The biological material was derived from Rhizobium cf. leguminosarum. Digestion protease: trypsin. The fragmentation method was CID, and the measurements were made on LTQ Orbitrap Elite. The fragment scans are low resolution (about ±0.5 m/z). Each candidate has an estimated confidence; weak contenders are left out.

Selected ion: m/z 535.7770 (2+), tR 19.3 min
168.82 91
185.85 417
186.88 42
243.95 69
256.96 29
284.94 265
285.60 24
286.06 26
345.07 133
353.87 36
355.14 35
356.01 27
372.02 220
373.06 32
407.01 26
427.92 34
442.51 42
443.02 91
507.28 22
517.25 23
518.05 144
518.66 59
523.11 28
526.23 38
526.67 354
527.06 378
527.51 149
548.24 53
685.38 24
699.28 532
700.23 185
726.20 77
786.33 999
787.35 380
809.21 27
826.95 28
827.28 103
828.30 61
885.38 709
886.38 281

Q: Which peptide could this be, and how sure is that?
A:
- GQVSPDAATPK [99%]

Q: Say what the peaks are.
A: y3 +TPK 345.07; y7 699.28; y8 +S 786.33; y9 +V 885.38; y9^2 443.02; y10^2 +Q 507.28; b2 +GQ 185.85; b3 +V 284.94; b4 +S 372.02; b8 726.20; b9 +T 827.28; b2-NH3 168.82; b4-NH3 355.14; b9-H2O 809.21; a3 256.96; parent-H2O^2 527.06; b4 iso1 373.06; y7 iso1 700.23; y8 iso1 787.35; b9 iso1 828.30; y9 iso1 886.38

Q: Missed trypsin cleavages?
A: No site was missed.

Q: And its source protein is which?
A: Probable periplasmic serine endoprotease DegP-like (GUK36_08540, A0A444IKG3, Rhizobium leguminosarum), residues 484 to 494; the same sequence is also encoded elsewhere (other genes: 17).

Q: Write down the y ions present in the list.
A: y3, y7, y8, y9 and y10.

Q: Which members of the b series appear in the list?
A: b2, b3, b4, b8 and b9.